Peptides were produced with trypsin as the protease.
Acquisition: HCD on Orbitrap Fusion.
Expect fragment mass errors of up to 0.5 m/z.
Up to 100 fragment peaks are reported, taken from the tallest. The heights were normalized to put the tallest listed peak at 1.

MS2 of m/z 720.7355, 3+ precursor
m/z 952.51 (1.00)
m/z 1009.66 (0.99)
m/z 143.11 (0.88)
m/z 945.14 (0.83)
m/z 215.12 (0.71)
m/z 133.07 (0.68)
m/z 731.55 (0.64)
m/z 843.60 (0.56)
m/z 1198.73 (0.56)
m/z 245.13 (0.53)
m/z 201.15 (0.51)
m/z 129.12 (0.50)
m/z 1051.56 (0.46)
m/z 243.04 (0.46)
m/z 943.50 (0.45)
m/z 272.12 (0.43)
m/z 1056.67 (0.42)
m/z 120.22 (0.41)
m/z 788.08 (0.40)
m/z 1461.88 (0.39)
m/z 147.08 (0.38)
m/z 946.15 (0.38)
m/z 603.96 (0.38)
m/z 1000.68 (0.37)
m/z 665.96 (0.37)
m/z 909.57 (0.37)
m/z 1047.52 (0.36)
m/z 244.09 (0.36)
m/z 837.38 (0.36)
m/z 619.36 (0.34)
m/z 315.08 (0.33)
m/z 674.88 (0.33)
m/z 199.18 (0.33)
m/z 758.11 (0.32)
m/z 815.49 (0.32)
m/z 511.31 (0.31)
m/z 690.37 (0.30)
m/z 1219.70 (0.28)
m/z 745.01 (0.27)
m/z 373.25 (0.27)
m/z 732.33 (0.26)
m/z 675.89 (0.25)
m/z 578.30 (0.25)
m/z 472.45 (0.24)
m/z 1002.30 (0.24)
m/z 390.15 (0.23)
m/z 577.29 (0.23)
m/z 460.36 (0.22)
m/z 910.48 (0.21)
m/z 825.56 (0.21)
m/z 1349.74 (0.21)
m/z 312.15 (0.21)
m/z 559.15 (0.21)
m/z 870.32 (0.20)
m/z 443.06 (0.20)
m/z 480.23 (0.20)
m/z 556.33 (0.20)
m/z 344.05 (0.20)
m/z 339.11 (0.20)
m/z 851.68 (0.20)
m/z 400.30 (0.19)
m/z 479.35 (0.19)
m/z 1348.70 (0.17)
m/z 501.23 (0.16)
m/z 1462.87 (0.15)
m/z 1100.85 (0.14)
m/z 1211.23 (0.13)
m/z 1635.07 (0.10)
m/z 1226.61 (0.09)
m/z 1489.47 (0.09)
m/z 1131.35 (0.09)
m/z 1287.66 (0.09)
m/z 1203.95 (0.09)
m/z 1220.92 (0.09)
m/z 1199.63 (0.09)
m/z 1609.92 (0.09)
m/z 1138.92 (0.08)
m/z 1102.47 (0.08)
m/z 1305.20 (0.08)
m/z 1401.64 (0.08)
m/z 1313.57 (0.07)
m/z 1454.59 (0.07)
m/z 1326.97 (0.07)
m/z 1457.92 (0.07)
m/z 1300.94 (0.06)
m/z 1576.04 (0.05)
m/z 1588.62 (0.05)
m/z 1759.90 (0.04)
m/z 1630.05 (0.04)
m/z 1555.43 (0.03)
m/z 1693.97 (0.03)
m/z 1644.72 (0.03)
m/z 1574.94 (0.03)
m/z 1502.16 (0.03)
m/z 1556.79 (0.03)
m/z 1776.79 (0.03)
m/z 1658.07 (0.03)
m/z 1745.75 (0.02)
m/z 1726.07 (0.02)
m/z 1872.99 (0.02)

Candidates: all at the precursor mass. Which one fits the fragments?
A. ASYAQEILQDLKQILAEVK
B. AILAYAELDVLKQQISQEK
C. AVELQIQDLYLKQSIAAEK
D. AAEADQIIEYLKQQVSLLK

It is D, AAEADQIIEYLKQQVSLLK.

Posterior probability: 0.99
Ions assigned:
m/z 129.12: y1-H2O
m/z 143.11: b2
m/z 147.08: y1
m/z 272.12: b3
m/z 373.25: y3
m/z 460.36: y4
m/z 472.45: y8++
m/z 674.88: y11++
m/z 731.55: y12++
m/z 788.08: y13++
m/z 815.49: y7
m/z 909.57: y15++
m/z 943.50: y8
m/z 945.14: y16++
m/z 1009.66: y17++
m/z 1056.67: y9
m/z 1219.70: y10
m/z 1348.70: y11
m/z 1461.88: y12
m/z 1462.87: y12 iso1
m/z 1574.94: y13
m/z 1759.90: a16